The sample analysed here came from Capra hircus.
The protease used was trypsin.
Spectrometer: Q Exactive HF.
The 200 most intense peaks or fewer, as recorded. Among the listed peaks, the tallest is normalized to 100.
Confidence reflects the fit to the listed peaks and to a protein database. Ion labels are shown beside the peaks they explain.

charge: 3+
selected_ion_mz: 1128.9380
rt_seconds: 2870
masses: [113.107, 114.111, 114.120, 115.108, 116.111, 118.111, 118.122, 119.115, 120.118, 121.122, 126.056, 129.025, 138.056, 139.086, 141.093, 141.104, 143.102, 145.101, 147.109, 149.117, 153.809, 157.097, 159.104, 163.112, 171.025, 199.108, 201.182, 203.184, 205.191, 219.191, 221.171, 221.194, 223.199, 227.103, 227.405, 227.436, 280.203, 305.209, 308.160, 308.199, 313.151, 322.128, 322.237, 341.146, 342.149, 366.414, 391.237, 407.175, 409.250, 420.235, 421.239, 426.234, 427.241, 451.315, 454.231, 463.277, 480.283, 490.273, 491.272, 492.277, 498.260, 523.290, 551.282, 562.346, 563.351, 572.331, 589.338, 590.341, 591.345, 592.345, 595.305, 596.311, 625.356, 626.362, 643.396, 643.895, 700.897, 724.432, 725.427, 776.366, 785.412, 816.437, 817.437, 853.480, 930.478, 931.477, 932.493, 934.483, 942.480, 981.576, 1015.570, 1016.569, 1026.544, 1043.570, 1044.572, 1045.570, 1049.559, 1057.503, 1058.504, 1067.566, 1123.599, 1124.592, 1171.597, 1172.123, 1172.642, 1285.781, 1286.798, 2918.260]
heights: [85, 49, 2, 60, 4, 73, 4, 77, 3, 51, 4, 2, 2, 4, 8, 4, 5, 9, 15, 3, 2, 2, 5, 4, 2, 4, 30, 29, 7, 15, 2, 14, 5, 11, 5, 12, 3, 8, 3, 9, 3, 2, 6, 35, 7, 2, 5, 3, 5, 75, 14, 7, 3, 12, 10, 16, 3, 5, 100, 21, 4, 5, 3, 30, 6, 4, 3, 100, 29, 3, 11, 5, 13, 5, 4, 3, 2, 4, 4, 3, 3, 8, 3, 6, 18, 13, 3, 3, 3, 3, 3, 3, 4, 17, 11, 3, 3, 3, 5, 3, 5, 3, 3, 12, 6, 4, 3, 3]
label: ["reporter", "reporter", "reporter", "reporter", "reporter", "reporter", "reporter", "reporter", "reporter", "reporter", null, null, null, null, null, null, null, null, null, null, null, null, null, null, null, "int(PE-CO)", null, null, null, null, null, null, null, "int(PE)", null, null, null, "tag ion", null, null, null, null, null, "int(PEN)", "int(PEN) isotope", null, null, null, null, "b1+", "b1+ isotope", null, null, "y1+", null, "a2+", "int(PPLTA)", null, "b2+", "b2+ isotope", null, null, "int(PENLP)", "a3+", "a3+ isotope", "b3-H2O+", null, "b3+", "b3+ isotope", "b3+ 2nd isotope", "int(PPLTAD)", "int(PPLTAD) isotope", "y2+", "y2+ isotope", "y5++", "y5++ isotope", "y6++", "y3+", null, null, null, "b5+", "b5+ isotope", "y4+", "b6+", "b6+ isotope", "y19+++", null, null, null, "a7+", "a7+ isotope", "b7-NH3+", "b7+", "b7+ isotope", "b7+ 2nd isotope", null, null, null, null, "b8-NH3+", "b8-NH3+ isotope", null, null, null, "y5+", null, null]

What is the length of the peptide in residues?
Length: 22 residues.

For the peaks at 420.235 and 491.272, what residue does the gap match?
Gap of 71.037 observed, consistent with residue mass 71.037 for alanine (A).

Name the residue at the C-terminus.
Lysine, written K.

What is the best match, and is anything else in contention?
1) (+304.21)-DAVPENLPPLTADFAEDK(+304.21)EVC(+71.04)K(+304.21): 90%